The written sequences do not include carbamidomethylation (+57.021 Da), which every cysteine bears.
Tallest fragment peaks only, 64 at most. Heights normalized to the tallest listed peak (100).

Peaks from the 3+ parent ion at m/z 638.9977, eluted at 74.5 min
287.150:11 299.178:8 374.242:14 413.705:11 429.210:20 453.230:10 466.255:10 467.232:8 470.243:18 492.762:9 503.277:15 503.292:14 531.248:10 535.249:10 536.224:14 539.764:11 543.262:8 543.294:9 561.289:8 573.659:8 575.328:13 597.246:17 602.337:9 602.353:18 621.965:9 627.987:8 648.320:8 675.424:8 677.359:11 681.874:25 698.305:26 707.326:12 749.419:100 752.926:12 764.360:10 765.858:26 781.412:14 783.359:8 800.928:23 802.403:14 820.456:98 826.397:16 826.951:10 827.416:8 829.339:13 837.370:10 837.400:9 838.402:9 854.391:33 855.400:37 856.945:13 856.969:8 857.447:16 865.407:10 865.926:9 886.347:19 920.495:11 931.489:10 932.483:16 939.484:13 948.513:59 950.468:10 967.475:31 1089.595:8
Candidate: WQTHPGFIQAFVENIK, 99%
Modified residues: none; Elemental formula: C91H131N23O23; Calculated monoisotopic mass: 1913.9788 Da; Backbone bonds with an ion: 10 of 15; Neutral mass: 1913.971 Da; Stretches of unproven order: W1-Q2, T3-H4, P5-G6, N14-K16
Fragment annotation:
ion	m/z
a2	287.150
y3	374.242
y4	503.277
b4-NH3	536.224
b9-NH3^2	539.764
int(PGFIQ)	543.294
y5	602.353
b11-H2O^2	648.320
y12^2	681.874
b6	707.326
y6	749.419
y14^2	800.928
y7	820.456
a7	826.397
b7-NH3	837.370
b7	854.391
y8-NH3	931.489
a8	939.484
y8	948.513
b8	967.475

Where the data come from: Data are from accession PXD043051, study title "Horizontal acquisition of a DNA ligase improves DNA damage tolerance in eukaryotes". Sample source (organism): Adineta vaga. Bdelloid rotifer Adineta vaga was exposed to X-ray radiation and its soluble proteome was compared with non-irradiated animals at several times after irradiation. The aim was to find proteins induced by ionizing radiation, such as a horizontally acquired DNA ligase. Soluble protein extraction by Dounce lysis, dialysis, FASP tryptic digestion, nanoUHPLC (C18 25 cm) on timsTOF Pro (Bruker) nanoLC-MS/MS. The sample: material: whole animal soluble protein extract. The proteins were cleaved with trypsin. Instrument: timsTOF Pro.